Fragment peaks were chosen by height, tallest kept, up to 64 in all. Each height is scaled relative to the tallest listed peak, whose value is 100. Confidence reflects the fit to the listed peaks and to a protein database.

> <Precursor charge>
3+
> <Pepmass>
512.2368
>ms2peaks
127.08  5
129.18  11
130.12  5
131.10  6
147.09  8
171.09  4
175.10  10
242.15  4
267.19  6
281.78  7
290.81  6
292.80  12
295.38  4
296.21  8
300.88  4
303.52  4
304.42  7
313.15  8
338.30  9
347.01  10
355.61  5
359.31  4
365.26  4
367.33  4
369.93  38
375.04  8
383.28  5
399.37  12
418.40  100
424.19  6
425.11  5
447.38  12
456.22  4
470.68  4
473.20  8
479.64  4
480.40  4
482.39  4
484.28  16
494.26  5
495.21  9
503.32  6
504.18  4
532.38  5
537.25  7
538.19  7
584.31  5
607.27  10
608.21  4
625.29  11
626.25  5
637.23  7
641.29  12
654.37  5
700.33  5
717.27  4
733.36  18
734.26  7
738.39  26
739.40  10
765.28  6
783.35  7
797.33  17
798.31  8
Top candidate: SAHQNSLPYNM[+15.9949]EK
Match confidence: 0.99
Molecular formula: C64H99N19O23S
Theoretical neutral mass: 1533.6882 Da
Bonds covered: 7 of 12
Source protein: Transport and Golgi organization protein 1 homolog (Mia3, Q8BI84)
Neutral mass: 1533.689 Da
Residues the ladder does not order: S1-H3, N5-S6, N10-E12
Annotation: 129.18 is y1-H2O, 131.10 is a2, 147.09 is y1, 296.21 is b3, 313.15 is b6²⁺, 369.93 is b7²⁺, 399.37 is y6²⁺, 418.40 is b8²⁺, 424.19 is b4, 537.25 is y4, 607.27 is b6-H2O, 608.21 is b6-H2O isotope, 625.29 is b6, 626.25 is b6 isotope, 700.33 is y5, 738.39 is b7, 739.40 is b7 isotope, 797.33 is y6, 798.31 is y6 isotope

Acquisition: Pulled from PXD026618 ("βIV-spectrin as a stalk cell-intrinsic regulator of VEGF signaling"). The specimen is from Mus musculus. Sample details: material: endothelial cells. Acquisition was done on Orbitrap Fusion Lumos. Fragments were measured at unit resolution, so match them within 0.5 m/z.